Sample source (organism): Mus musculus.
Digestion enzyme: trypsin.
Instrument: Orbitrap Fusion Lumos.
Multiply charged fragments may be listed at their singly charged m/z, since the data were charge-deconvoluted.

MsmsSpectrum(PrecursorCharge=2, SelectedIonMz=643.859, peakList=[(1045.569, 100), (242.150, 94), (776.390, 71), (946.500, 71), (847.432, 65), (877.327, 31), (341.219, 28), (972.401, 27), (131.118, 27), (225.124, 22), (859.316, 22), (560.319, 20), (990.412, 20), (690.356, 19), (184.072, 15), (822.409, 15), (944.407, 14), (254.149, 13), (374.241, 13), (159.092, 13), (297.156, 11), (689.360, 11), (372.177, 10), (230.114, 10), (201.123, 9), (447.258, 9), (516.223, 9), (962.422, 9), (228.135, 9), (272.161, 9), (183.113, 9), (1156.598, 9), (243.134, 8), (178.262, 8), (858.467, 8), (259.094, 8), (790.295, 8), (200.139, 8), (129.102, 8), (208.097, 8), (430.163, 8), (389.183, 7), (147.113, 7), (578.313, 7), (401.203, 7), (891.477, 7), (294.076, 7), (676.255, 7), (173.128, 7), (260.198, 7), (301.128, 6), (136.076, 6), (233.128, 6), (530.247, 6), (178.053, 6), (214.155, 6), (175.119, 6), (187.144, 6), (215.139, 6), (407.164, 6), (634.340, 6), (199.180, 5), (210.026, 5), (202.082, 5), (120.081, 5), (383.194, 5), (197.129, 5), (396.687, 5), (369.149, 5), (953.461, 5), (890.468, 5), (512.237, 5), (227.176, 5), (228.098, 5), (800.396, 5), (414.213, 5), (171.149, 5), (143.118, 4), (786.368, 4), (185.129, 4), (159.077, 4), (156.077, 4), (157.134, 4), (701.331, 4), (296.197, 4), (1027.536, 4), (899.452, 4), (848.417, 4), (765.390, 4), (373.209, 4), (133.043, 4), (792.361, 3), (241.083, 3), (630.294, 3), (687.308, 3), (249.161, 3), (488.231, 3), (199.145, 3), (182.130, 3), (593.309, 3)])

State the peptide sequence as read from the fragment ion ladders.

From precursor m/z 643.859 and charge 2+, the neutral mass comes to 1285.703 Da.

Series: y; read from: C-terminus; start: water plus a proton (19.018):
y1 147.113: +128.095 = K
y2 260.198: +113.085 = L/I
y3 374.241: +114.043 = N
y4 560.319: +186.078 = W
y5 689.360: +129.041 = E
y6 776.390: +87.030 = S
y7 847.432: +71.042 = A
y8 946.500: +99.068 = V
y9 1045.569: +99.069 = V
Step from the final y ion to the whole peptide (MH+): 241.14 = a gap that fits L/I + Q (order open)

Stepping through the b ions from the N-terminus, beginning from a proton (1.007):
b2 242.150: +241.143 = a gap that fits L/I + Q (order open)
b3 341.219: +99.069 = V

Partial sequence: [241.143]VVASEWNLK. L is written for L/I.

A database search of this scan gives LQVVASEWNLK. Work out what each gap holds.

LQ accounts for the 241.143 gap (calc. 241.143).
The whole peptide comes to 1285.703 Da, against 1285.703 measured.

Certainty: 0.99
Peaks accounted for:
129.102 → y1-H2O
147.113 → y1
159.077 → internal-AS
159.092 → Imm-W
171.149 → internal-VV-CO
199.145 → internal-VV
200.139 → internal-QV-CO
214.155 → a2
225.124 → b2-NH3
228.135 → internal-QV
242.150 → b2
260.198 → y2
301.128 → internal-WN
341.219 → b3
374.241 → y3
414.213 → internal-WNL
560.319 → y4
578.313 → y10-H2O^2
689.360 → y5
776.390 → y6
847.432 → y7
946.500 → y8
1045.569 → y9
1156.598 → y10-NH3